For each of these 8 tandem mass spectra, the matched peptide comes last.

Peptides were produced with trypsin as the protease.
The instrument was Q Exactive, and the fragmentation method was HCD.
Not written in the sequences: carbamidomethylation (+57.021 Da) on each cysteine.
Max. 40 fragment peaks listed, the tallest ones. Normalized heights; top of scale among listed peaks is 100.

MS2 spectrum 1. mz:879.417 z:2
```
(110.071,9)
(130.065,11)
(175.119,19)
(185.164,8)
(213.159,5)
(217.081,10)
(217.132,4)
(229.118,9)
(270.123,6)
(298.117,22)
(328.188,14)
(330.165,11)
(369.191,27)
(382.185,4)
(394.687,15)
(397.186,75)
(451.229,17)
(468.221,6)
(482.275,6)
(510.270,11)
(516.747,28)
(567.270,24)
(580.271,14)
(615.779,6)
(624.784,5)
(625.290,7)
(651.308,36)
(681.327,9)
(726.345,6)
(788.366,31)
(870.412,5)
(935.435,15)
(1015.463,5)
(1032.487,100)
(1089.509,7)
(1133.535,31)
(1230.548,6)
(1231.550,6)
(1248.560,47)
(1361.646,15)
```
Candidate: (pyro)-QWVIDTPFHAEFER [very high]
Labelled peaks:
```
(110.071,9) (immonium H)
(130.065,11) (?)
(175.119,19) (y1)
(185.164,8) (internal-VI-CO)
(213.159,5) (internal-VI)
(217.081,10) (internal-DT)
(217.132,4) (?)
(229.118,9) (internal-ID)
(270.123,6) (a2)
(298.117,22) (b2)
(328.188,14) (internal-VID)
(330.165,11) (internal-IDT)
(369.191,27) (a3)
(382.185,4) (internal-PFH)
(394.687,15) (?)
(397.186,75) (b3)
(451.229,17) (y3)
(468.221,6) (y7²⁺)
(482.275,6) (a4)
(510.270,11) (b4)
(516.747,28) (y8²⁺)
(567.270,24) (y9²⁺)
(580.271,14) (y4)
(615.779,6) (y10-H2O²⁺)
(624.784,5) (y10²⁺)
(625.290,7) (b5)
(651.308,36) (y5)
(681.327,9) (y11²⁺)
(726.345,6) (b6)
(788.366,31) (y6)
(870.412,5) (parent-H2O²⁺)
(935.435,15) (y7)
(1015.463,5) (y8-NH3)
(1032.487,100) (y8)
(1089.509,7) (b9-H2O)
(1133.535,31) (y9)
(1230.548,6) (y10-H2O)
(1231.550,6) (y10-H2O isotope)
(1248.560,47) (y10)
(1361.646,15) (y11)
```

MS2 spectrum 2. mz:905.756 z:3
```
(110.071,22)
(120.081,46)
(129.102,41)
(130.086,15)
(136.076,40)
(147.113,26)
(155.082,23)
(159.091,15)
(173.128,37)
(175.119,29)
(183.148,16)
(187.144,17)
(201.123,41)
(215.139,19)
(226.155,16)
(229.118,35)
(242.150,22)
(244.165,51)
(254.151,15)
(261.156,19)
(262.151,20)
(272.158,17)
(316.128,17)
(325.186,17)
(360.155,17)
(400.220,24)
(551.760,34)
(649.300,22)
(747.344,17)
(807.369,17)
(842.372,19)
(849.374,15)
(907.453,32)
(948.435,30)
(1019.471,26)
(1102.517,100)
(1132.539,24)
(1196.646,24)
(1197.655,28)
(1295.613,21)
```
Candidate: DLMEGLANNSPDGSIVPGVAESWDNK [high]
Labelled peaks:
```
(110.071,22) (?)
(120.081,46) (?)
(129.102,41) (y1-H2O)
(130.086,15) (y1-NH3)
(136.076,40) (?)
(147.113,26) (y1)
(155.082,23) (?)
(159.091,15) (immonium W)
(173.128,37) (?)
(175.119,29) (?)
(183.148,16) (?)
(187.144,17) (?)
(201.123,41) (a2)
(215.139,19) (?)
(226.155,16) (?)
(229.118,35) (b2)
(242.150,22) (internal-GLA)
(244.165,51) (?)
(254.151,15) (internal-VPG)
(261.156,19) (y2)
(262.151,20) (?)
(272.158,17) (?)
(316.128,17) (?)
(325.186,17) (internal-PGVA)
(360.155,17) (b3)
(400.220,24) (?)
(551.760,34) (y10²⁺)
(649.300,22) (y5)
(747.344,17) (?)
(807.369,17) (?)
(842.372,19) (?)
(849.374,15) (y7)
(907.453,32) (?)
(948.435,30) (y8)
(1019.471,26) (?)
(1102.517,100) (y10)
(1132.539,24) (?)
(1196.646,24) (?)
(1197.655,28) (?)
(1295.613,21) (?)
```

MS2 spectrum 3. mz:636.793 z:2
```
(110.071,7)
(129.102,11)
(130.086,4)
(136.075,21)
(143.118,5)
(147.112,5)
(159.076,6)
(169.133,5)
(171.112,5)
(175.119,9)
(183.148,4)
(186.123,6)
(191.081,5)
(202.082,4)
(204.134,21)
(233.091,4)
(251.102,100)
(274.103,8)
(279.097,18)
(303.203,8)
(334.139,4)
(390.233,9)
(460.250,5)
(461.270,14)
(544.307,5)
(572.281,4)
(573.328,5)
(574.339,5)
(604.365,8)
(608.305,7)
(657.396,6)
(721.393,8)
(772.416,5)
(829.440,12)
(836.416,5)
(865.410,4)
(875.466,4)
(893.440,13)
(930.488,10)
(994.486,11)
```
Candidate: DYTGDLM(ox)ASVGK [very high]
Labelled peaks:
```
(110.071,7) (?)
(129.102,11) (y1-H2O)
(130.086,4) (y1-NH3)
(136.075,21) (immonium Y)
(143.118,5) (?)
(147.112,5) (y1)
(159.076,6) (internal-TG)
(169.133,5) (?)
(171.112,5) (?)
(175.119,9) (?)
(183.148,4) (?)
(186.123,6) (y2-H2O)
(191.081,5) (?)
(202.082,4) (?)
(204.134,21) (y2)
(233.091,4) (?)
(251.102,100) (a2)
(274.103,8) (internal-TGD)
(279.097,18) (b2)
(303.203,8) (y3)
(334.139,4) (?)
(390.233,9) (y4)
(460.250,5) (?)
(461.270,14) (y5)
(544.307,5) (y6-CH4SO)
(572.281,4) (?)
(573.328,5) (?)
(574.339,5) (?)
(604.365,8) (?)
(608.305,7) (y6)
(657.396,6) (y7-CH4SO)
(721.393,8) (y7)
(772.416,5) (y8-CH4SO)
(829.440,12) (y9-CH4SO)
(836.416,5) (y8)
(865.410,4) (?)
(875.466,4) (?)
(893.440,13) (y9)
(930.488,10) (y10-CH4SO)
(994.486,11) (y10)
```

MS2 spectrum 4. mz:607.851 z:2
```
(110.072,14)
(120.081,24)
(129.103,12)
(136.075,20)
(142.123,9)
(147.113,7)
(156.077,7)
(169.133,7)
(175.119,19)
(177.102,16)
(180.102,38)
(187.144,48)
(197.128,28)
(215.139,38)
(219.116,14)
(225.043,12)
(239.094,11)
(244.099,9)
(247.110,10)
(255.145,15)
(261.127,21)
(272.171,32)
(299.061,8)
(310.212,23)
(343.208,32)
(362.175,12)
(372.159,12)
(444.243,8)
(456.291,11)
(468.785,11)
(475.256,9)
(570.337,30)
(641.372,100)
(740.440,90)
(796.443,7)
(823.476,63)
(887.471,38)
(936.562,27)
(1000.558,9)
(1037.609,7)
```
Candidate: LTIM(ox)VANLAPR [very high]
Labelled peaks:
```
(110.072,14) (?)
(120.081,24) (?)
(129.103,12) (?)
(136.075,20) (?)
(142.123,9) (?)
(147.113,7) (?)
(156.077,7) (?)
(169.133,7) (?)
(175.119,19) (y1)
(177.102,16) (?)
(180.102,38) (?)
(187.144,48) (a2)
(197.128,28) (b2-H2O)
(215.139,38) (b2)
(219.116,14) (internal-M(ox)V-CO)
(225.043,12) (?)
(239.094,11) (?)
(244.099,9) (?)
(247.110,10) (internal-M(ox)V)
(255.145,15) (y2-NH3)
(261.127,21) (internal-IM(ox))
(272.171,32) (y2)
(299.061,8) (?)
(310.212,23) (b3-H2O)
(343.208,32) (y3)
(362.175,12) (internal-TIM(ox))
(372.159,12) (?)
(444.243,8) (y8²⁺)
(456.291,11) (y4)
(468.785,11) (?)
(475.256,9) (b4)
(570.337,30) (y5)
(641.372,100) (y6)
(740.440,90) (y7)
(796.443,7) (?)
(823.476,63) (y8-CH4SO)
(887.471,38) (y8)
(936.562,27) (y9-CH4SO)
(1000.558,9) (y9)
(1037.609,7) (y10-CH4SO)
```

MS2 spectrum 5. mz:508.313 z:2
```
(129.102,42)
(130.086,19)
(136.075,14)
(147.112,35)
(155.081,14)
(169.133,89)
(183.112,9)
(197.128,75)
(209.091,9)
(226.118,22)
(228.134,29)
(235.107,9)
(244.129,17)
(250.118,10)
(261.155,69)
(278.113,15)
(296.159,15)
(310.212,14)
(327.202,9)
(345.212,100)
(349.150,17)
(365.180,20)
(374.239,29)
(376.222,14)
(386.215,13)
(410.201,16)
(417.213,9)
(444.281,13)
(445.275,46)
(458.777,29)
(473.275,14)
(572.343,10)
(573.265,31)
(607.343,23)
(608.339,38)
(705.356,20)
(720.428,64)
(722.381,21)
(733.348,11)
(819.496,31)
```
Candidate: VPVIYVPTK [very high]
Labelled peaks:
```
(129.102,42) (y1-H2O)
(130.086,19) (y1-NH3)
(136.075,14) (immonium Y)
(147.112,35) (y1)
(155.081,14) (?)
(169.133,89) (a2)
(183.112,9) (?)
(197.128,75) (b2)
(209.091,9) (?)
(226.118,22) (?)
(228.134,29) (?)
(235.107,9) (?)
(244.129,17) (?)
(250.118,10) (?)
(261.155,69) (?)
(278.113,15) (?)
(296.159,15) (?)
(310.212,14) (internal-PVI)
(327.202,9) (y3-H2O)
(345.212,100) (y3)
(349.150,17) (?)
(365.180,20) (?)
(374.239,29) (?)
(376.222,14) (internal-VIY)
(386.215,13) (?)
(410.201,16) (?)
(417.213,9) (?)
(444.281,13) (y4)
(445.275,46) (?)
(458.777,29) (y8²⁺)
(473.275,14) (internal-PVIY)
(572.343,10) (b5)
(573.265,31) (?)
(607.343,23) (y5)
(608.339,38) (?)
(705.356,20) (?)
(720.428,64) (y6)
(722.381,21) (?)
(733.348,11) (?)
(819.496,31) (y7)
```

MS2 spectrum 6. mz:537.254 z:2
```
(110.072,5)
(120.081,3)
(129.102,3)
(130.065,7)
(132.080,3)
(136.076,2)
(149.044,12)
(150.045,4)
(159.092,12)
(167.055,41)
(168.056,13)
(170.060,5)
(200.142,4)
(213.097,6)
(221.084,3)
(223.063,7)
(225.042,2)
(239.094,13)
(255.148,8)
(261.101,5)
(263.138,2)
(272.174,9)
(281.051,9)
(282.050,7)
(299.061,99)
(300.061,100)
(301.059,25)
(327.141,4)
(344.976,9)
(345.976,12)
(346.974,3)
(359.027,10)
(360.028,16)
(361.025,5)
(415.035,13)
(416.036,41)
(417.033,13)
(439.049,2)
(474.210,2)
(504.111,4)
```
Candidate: WLNWFNHG [high]
Labelled peaks:
```
(110.072,5) (immonium H)
(120.081,3) (immonium F)
(129.102,3) (?)
(130.065,7) (?)
(132.080,3) (?)
(136.076,2) (?)
(149.044,12) (?)
(150.045,4) (?)
(159.092,12) (immonium W)
(167.055,41) (?)
(168.056,13) (?)
(170.060,5) (?)
(200.142,4) (?)
(213.097,6) (y2)
(221.084,3) (?)
(223.063,7) (?)
(225.042,2) (?)
(239.094,13) (?)
(255.148,8) (?)
(261.101,5) (?)
(263.138,2) (?)
(272.174,9) (a2)
(281.051,9) (?)
(282.050,7) (?)
(299.061,99) (?)
(300.061,100) (?)
(301.059,25) (?)
(327.141,4) (y3)
(344.976,9) (?)
(345.976,12) (?)
(346.974,3) (?)
(359.027,10) (?)
(360.028,16) (?)
(361.025,5) (?)
(415.035,13) (?)
(416.036,41) (?)
(417.033,13) (?)
(439.049,2) (?)
(474.210,2) (y4)
(504.111,4) (?)
```

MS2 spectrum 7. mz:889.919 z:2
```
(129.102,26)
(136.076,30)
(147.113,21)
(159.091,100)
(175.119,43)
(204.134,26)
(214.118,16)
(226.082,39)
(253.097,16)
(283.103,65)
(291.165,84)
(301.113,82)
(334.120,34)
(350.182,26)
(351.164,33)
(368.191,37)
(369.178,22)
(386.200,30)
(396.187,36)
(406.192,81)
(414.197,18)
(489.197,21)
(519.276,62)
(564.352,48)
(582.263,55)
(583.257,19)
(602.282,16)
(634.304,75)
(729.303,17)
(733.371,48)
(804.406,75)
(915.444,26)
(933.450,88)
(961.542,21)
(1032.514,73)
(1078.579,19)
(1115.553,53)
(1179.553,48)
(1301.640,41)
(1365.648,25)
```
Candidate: ENGLWM(ox)VEAVDIDSGK [very high]
Labelled peaks:
```
(129.102,26) (y1-H2O)
(136.076,30) (?)
(147.113,21) (y1)
(159.091,100) (immonium W)
(175.119,43) (?)
(204.134,26) (y2)
(214.118,16) (?)
(226.082,39) (b2-H2O)
(253.097,16) (?)
(283.103,65) (b3-H2O)
(291.165,84) (y3)
(301.113,82) (b3)
(334.120,34) (internal-WM(ox))
(350.182,26) (?)
(351.164,33) (?)
(368.191,37) (?)
(369.178,22) (?)
(386.200,30) (a4)
(396.187,36) (b4-H2O)
(406.192,81) (y4)
(414.197,18) (b4)
(489.197,21) (?)
(519.276,62) (y5)
(564.352,48) (?)
(582.263,55) (b5-H2O)
(583.257,19) (?)
(602.282,16) (?)
(634.304,75) (y6)
(729.303,17) (b6-H2O)
(733.371,48) (y7)
(804.406,75) (y8)
(915.444,26) (y9-H2O)
(933.450,88) (y9)
(961.542,21) (?)
(1032.514,73) (y10)
(1078.579,19) (?)
(1115.553,53) (y11-CH4SO)
(1179.553,48) (y11)
(1301.640,41) (y12-CH4SO)
(1365.648,25) (?)
```

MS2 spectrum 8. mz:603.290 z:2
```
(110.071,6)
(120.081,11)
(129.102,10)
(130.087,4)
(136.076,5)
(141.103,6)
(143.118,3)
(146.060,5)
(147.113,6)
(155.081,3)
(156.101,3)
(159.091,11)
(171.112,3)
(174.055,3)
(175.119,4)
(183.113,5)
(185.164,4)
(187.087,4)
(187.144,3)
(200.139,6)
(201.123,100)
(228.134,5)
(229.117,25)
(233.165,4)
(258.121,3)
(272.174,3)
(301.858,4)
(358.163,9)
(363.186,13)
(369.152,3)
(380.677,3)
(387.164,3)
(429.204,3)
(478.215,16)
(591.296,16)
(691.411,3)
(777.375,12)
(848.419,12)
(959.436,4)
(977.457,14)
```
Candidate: DIEAWLDSEK [very high]
Labelled peaks:
```
(110.071,6) (?)
(120.081,11) (?)
(129.102,10) (y1-H2O)
(130.087,4) (y1-NH3)
(136.076,5) (?)
(141.103,6) (?)
(143.118,3) (?)
(146.060,5) (?)
(147.113,6) (y1)
(155.081,3) (?)
(156.101,3) (?)
(159.091,11) (immonium W)
(171.112,3) (?)
(174.055,3) (?)
(175.119,4) (?)
(183.113,5) (?)
(185.164,4) (?)
(187.087,4) (?)
(187.144,3) (?)
(200.139,6) (?)
(201.123,100) (a2)
(228.134,5) (?)
(229.117,25) (b2)
(233.165,4) (?)
(258.121,3) (?)
(272.174,3) (?)
(301.858,4) (?)
(358.163,9) (b3)
(363.186,13) (y3)
(369.152,3) (?)
(380.677,3) (y6-NH3²⁺)
(387.164,3) (internal-EAW)
(429.204,3) (b4)
(478.215,16) (y4)
(591.296,16) (y5)
(691.411,3) (?)
(777.375,12) (y6)
(848.419,12) (y7)
(959.436,4) (y8-H2O)
(977.457,14) (y8)
```